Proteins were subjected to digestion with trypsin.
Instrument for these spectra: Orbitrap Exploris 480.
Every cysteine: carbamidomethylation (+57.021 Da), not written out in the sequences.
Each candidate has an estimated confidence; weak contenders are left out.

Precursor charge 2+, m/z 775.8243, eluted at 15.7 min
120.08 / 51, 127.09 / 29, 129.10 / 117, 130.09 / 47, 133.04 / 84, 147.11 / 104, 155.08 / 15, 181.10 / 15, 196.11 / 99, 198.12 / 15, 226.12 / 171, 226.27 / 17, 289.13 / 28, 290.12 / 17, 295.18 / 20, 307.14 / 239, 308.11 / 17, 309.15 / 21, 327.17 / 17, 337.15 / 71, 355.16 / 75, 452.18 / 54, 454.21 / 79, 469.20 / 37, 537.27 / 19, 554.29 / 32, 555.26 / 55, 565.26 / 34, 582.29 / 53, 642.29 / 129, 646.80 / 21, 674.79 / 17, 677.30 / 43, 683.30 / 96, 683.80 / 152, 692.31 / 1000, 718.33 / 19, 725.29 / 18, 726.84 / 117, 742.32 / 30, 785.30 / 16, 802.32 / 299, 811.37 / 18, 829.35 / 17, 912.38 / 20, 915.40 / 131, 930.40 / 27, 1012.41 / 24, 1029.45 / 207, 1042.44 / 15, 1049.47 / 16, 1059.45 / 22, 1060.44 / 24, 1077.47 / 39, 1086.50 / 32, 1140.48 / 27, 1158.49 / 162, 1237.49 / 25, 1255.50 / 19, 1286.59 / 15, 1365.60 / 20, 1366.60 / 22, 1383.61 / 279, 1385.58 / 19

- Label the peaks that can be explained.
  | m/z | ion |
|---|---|
| 147.11 | y1 +K |
| 307.14 | y2 +C |
| 454.21 | y3 +F |
| 555.26 | y4 +T |
| 642.29 | y5 +S |
| 802.32 | y6 +C |
| 915.40 | y7 +L |
| 1029.45 | y8 +N |
| 1158.49 | y9 +E |
| 1286.59 | y10 +K |
| 129.10 | y1-H2O |
| 130.09 | y1-NH3 |
| 289.13 | y2-H2O |
| 290.12 | y2-NH3 |
| 785.30 | y6-NH3 |
| 1012.41 | y8-NH3 |
| 1140.48 | y9-H2O |
| 295.18 | b3-H3PO4 |
| 811.37 | b7-H3PO4 |
| 726.84 | prec-H3PO4(2+) |
| 120.08 | immonium F |
| 133.04 | immonium C(cam) |

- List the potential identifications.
  PS(+79.97)KENLCSTFCK
Reliability: confident

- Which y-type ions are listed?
  y1, y2, y3, y4, y5, y6, y7, y8, y9 and y10.

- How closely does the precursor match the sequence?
  Expected m/z 775.8226; deviation +2.2 ppm.

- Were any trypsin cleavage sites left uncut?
  Yes, 1: after K3.

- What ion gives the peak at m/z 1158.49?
  That peak, m/z 1158.49, is y9: the last 9 residues (ENLCSTFCK), charge 1+.